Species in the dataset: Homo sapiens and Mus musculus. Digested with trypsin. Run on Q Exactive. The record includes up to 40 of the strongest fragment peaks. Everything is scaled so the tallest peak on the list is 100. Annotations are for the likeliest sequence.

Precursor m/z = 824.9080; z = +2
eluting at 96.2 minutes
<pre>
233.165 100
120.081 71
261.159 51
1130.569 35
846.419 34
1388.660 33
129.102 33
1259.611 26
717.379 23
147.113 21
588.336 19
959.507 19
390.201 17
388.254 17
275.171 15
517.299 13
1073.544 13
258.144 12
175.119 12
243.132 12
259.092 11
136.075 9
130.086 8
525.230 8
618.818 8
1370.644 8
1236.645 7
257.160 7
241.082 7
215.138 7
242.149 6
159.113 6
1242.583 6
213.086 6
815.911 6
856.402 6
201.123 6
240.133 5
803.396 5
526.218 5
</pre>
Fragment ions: 147.113 y1, 275.171 y2, 388.254 y3, 517.299 y4, 588.336 y5, 717.379 y6, 846.419 y7, 959.507 y8, 1073.544 y9, 1130.569 y10, 1259.611 y11, 1388.660 y12, 261.159 b2, 390.201 b3, 803.396 b7, 129.102 y1-H2O, 130.086 y1-NH3, 257.160 y2-H2O, 258.144 y2-NH3, 1242.583 y11-NH3, 1370.644 y12-H2O, 233.165 a2, 815.911 parent-H2O(2+), 215.138 LE-CO internal, 241.082 EE-H2O internal, 242.149 IQ internal, 243.132 LE internal, 259.092 EE internal, 120.081 immonium F
Peptide candidates:
  FLEEGNLEEAEIQK	confident
Mods: none
Calculated mass: 1647.7992 Da
Error: +1.4 ppm
Matched intensity: 89%
Backbone bonds with an ion: 12 of 13
Protein: Oxysterol-binding protein-related protein 3 (OSBPL3, Q9H4L5)
Taxon: Homo sapiens
Neutral mass: 1647.801 Da
Order not fixed by the main ion series: F1-L2